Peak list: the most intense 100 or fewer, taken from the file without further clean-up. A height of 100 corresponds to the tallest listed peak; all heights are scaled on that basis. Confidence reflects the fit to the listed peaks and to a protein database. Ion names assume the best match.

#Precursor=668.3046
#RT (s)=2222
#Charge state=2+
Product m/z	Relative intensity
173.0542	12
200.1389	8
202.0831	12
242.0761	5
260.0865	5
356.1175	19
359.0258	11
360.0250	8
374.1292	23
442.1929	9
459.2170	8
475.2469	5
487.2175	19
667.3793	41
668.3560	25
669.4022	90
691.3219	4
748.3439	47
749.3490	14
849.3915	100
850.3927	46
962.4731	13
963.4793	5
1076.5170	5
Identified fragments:
475.2469 y(4)
691.3219 y(6)
748.3439 y(7)
849.3915 y(8)
962.4731 y(9)
1076.5170 y(10)
173.0542 b(2)
260.0865 b(3)
374.1292 b(4)
487.2175 b(5)
200.1389 y(2)-18
242.0761 b(3)-18
356.1175 b(4)-18
459.2170 a(5)
202.0831 int. SN
749.3490 y(7) M+1
850.3927 y(8) M+1
963.4793 y(9) M+1
Leading candidate: DGSNITGSEQEAK
Est. probability: 99%
Lower-ranked matches: none found
Molecular formula: C52H86N16O25 | Calculated mass: 1334.5950 Da | Precursor error: -0.3 ppm | Share of listed intensity explained: 66% | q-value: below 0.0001 | Protein match: LPS-assembly lipoprotein LptE (lptE, Q88DN0) | Precursor neutral mass: 1334.595 Da

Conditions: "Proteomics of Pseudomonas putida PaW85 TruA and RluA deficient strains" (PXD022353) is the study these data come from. The biological material was derived from Pseudomonas putida KT2440. Sample conditions: strain: PaW85 (KT2440 isogenic); material: whole cells; genotype: truA deletion; medium: M9 glucose + casamino acids; time: mid-log phase. Proteins were digested with trypsin. Mass spectrometer used: LTQ Orbitrap XL.